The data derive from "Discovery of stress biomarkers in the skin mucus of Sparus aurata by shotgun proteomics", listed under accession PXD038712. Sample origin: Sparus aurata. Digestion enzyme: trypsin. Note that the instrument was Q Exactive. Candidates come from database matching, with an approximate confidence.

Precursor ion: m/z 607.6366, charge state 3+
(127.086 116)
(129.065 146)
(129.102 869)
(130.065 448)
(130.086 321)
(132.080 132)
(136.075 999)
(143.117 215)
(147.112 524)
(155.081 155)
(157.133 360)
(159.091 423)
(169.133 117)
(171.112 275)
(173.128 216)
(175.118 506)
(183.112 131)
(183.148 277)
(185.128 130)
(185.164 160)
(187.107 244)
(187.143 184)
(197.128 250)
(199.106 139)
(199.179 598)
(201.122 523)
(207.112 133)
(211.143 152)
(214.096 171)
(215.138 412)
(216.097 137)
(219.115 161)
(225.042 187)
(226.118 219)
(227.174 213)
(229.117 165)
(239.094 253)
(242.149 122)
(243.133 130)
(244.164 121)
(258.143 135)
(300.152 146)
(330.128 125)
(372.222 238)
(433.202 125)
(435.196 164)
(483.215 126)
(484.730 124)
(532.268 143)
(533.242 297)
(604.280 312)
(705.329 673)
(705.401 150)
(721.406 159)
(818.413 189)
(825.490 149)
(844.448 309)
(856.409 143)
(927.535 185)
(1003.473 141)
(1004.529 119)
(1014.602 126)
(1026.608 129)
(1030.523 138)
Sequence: NKDELQAGFITAGWDR - 90%
Theoretical neutral mass: 1819.8853 Da
Matched intensity: 19%
Cleavages seen: 6 of 15
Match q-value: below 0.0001
From protein: proteasome endopeptidase complex (psmb12, A0A671XE38)
Location: 139-154
Organism: Sparus aurata
Precursor neutral mass: 1819.888 Da
Assigned peaks: 159.091 [immonium W] | 175.118 [y1] | 226.118 [b2-NH3] | 533.242 [y4] | 604.280 [y5] | 705.329 [y6] | 818.413 [y7] | 856.409 [b8] | 1003.473 [b9]